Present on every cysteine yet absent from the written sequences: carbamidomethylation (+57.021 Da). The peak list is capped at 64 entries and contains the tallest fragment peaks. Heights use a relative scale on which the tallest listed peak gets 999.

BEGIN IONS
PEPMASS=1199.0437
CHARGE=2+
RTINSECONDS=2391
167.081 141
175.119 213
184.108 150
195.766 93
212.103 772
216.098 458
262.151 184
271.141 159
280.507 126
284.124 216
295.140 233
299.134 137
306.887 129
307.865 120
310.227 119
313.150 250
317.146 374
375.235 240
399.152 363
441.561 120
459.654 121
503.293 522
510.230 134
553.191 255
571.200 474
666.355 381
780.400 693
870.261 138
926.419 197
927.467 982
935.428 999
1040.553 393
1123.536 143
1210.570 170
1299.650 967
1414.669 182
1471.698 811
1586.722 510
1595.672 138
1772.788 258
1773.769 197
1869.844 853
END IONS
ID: TNTPNPGEN[Deamidated]GDVCIFNYGALSR
Estimated confidence: very high
Modified residues: deamidation on N9
Precursor mass error: +1.1 ppm
Explained intensity: 85%
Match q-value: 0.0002
Source protein: Regulator of chromosome condensation, RCC1 (Fjoh_1189, A5FKP6)
Location: 676-697
Protein's organism: Flavobacterium johnsoniae
Precursor neutral mass: 2396.073 Da
Fragment ions:
| m/z | ion |
|---|---|
| 935.428 | y17^2+ |
| 927.467 | y8 |
| 1299.650 | y11 |
| 1869.844 | y17 |
| 1471.698 | y13 |
| 212.103 | PN internal |
| 780.400 | y7 |
| 503.293 | y5 |
| 1586.722 | y14 |
| 571.200 | PGEN[Deamidated]GD internal |
| 216.098 | b2 |
| 1040.553 | y9 |
| 666.355 | y6 |
| 317.146 | b3 |
| 399.152 | PGEN[Deamidated] internal |
| 1772.788 | y16 |
| 313.150 | NTP internal |
| 375.235 | y3 |
| 295.140 | NTP-H2O internal |
| 284.124 | PGE internal |
| 175.119 | y1 |
| 926.419 | y17-H2O^2+ |
| 262.151 | y2 |
| 1414.669 | y12 |
| 184.108 | PN-CO internal |
| 299.134 | b3-H2O |
| 510.230 | b5-H2O |

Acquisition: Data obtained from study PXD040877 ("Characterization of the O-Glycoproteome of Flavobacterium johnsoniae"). The sample was prepared from Flavobacterium johnsoniae UW101. Sample conditions: strain: UW101; extract: SDS-PAGE gel bands, trypsin digest. The proteins had been digested by trypsin. Acquired on Orbitrap Fusion Lumos.